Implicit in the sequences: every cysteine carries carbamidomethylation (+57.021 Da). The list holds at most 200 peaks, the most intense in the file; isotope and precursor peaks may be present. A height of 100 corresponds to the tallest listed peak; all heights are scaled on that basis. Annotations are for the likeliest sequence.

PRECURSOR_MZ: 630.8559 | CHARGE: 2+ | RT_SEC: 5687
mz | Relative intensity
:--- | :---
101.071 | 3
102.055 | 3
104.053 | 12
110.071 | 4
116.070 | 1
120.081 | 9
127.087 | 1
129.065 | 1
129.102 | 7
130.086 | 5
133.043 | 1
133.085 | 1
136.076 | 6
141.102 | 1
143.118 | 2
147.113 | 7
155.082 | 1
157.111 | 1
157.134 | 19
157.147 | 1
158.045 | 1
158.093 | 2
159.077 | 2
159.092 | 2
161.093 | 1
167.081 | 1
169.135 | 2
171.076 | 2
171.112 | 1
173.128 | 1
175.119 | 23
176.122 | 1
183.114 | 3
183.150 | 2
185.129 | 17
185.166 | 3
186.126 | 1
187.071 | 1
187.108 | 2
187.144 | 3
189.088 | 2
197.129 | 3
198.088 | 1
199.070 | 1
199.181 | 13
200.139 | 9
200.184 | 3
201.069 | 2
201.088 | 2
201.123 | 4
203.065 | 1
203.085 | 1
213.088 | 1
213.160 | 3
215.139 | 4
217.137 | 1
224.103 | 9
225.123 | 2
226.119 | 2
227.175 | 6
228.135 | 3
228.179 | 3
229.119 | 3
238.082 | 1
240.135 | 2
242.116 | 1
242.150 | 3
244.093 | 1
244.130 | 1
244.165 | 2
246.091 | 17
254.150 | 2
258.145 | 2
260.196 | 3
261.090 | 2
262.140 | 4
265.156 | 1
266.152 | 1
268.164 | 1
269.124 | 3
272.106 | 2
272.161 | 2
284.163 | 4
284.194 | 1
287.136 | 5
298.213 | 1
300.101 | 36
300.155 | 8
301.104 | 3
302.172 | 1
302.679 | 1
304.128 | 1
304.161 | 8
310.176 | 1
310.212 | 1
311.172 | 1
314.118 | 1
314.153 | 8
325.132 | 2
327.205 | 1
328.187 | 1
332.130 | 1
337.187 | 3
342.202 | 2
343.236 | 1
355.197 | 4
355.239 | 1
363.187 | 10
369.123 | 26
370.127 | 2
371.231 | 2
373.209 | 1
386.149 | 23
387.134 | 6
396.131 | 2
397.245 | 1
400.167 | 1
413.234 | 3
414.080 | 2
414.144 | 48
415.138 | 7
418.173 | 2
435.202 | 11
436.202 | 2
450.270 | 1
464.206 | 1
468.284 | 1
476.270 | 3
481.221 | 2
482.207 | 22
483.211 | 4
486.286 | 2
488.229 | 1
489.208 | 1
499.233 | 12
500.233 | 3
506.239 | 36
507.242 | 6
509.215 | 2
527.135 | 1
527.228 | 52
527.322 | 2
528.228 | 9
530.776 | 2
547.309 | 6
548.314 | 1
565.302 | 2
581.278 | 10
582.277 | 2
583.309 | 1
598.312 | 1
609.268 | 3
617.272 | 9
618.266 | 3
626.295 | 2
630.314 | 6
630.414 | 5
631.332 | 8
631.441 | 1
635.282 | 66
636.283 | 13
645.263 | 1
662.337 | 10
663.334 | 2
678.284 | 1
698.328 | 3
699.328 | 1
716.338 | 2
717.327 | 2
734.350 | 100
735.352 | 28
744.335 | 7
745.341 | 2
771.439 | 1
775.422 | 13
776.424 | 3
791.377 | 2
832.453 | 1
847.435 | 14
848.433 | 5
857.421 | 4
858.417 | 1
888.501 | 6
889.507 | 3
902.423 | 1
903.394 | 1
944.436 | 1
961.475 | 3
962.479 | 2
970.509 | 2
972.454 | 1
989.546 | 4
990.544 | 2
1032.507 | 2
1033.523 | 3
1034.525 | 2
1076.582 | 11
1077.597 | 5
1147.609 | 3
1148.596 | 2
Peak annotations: 129.102 y1-H2O | 130.086 y1-NH3 | 147.113 y1 | 157.134 a2 | 185.129 b2 | 244.130 y2-H2O | 244.165 a3 | 254.150 b3-H2O | 262.140 y2 | 272.161 b3 | 355.197 b4-H2O | 363.187 y3 | 373.209 b4 | 468.284 b5-H2O | 476.270 y4 | 547.309 y5 | 548.314 y5 M+1 | 662.337 y6 | 663.334 y6 M+1 | 775.422 y7 | 776.424 y7 M+1 | 888.501 y8 | 889.507 y8 M+1 | 989.546 y9 | 990.544 y9 M+1 | 1076.582 y10
Best hit: LASTLLDAITDK (prob. 90%)
Modifications: none | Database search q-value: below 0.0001 | Protein match: Maestro heat-like repeat-containing protein family member 1 (MROH1, Q8NDA8) | Protein positions: 9-20 | Taxon: Homo sapiens | Stretches of unproven order: L1-A2

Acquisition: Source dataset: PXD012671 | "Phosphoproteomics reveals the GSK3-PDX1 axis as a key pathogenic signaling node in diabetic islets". Species listed for the study: Homo sapiens and Mus musculus. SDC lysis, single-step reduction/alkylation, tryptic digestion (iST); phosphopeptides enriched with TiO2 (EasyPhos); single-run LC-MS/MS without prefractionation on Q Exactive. Sample details: material: pancreatic islets. The digestion used trypsin. The mass spectrometer used was Q Exactive, with HCD as the fragmentation method.